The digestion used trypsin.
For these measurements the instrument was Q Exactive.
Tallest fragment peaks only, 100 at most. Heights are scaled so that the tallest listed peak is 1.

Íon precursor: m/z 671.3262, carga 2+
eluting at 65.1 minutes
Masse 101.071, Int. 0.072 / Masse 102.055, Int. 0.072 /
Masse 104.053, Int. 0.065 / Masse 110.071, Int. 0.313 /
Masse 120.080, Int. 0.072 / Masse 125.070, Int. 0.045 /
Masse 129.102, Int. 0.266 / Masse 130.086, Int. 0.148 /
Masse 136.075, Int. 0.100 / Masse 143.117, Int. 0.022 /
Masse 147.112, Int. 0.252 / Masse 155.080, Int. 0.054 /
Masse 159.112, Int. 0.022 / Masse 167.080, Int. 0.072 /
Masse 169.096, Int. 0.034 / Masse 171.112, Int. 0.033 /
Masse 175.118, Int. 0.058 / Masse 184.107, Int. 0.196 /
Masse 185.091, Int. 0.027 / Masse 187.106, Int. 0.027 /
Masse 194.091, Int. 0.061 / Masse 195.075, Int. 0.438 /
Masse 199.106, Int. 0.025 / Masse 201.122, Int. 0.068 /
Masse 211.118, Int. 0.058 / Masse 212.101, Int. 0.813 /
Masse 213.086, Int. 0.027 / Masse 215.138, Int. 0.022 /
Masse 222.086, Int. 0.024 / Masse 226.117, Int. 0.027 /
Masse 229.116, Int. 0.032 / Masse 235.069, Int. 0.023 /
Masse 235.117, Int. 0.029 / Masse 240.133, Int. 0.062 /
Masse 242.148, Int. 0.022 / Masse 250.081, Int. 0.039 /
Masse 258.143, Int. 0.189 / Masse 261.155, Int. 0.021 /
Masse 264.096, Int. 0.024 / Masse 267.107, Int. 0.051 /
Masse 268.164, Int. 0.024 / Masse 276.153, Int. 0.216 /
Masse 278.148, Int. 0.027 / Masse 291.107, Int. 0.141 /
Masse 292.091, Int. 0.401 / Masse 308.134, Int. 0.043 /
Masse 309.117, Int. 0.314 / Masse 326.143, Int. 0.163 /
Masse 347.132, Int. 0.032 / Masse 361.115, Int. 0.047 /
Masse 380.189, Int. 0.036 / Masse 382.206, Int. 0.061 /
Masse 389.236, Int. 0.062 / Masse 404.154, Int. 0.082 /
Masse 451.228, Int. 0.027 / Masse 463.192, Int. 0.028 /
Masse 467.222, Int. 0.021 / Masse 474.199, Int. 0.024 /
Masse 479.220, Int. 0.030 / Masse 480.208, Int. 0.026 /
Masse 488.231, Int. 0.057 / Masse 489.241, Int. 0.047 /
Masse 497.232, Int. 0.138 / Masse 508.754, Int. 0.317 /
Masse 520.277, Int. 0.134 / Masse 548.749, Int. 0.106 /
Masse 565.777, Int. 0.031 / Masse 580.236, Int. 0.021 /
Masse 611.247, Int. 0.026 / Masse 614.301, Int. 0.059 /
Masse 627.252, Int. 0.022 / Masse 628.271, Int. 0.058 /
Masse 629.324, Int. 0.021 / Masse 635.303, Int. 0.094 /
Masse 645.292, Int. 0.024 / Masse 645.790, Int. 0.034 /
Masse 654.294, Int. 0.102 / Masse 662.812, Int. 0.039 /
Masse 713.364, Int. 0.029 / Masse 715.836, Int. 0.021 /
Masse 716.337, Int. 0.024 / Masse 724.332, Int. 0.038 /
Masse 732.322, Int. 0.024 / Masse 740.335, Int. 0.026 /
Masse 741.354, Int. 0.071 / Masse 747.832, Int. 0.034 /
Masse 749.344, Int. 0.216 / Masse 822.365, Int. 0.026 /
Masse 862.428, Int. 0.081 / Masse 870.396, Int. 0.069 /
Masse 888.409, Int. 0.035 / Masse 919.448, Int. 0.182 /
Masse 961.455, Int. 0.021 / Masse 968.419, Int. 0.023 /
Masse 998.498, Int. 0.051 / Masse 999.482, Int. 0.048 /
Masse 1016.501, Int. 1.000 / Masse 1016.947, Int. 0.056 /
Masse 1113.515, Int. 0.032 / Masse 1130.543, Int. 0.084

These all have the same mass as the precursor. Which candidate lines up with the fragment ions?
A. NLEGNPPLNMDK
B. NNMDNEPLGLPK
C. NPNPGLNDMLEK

Best fit: C

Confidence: confident
Annotation: [(147.11, "y1 +K"), (276.15, "y2 +E"), (389.24, "y3 +L"), (520.28, "y4 +M"), (635.30, "y5 +D"), (749.34, "y6 +N"), (862.43, "y7 +L"), (919.45, "y8 +G"), (1016.50, "y9 +P"), (508.75, "y9++"), (1130.54, "y10 +N"), (565.78, "y10++"), (614.30, "y11++ +P"), (212.10, "b2 +NP"), (326.14, "b3 +N"), (822.37, "b8"), (129.10, "y1-H2O"), (130.09, "y1-NH3"), (258.14, "y2-H2O"), (732.32, "y6-NH3"), (451.23, "y8-H2O++"), (998.50, "y9-H2O"), (999.48, "y9-NH3"), (1113.52, "y10-NH3"), (194.09, "b2-H2O"), (195.08, "b2-NH3"), (308.13, "b3-H2O"), (309.12, "b3-NH3"), (463.19, "b5-NH3"), (184.11, "a2"), (662.81, "parent-NH3++"), (143.12, "int. GL-CO"), (155.08, "int. PG"), (171.11, "int. GL"), (268.16, "int. PGL"), (361.12, "int. NDM"), (382.21, "int. NPGL"), (474.20, "int. LNDM"), (497.23, "int. PGLND"), (628.27, "int. PGLNDM"), (102.06, "immonium E"), (104.05, "immonium M")]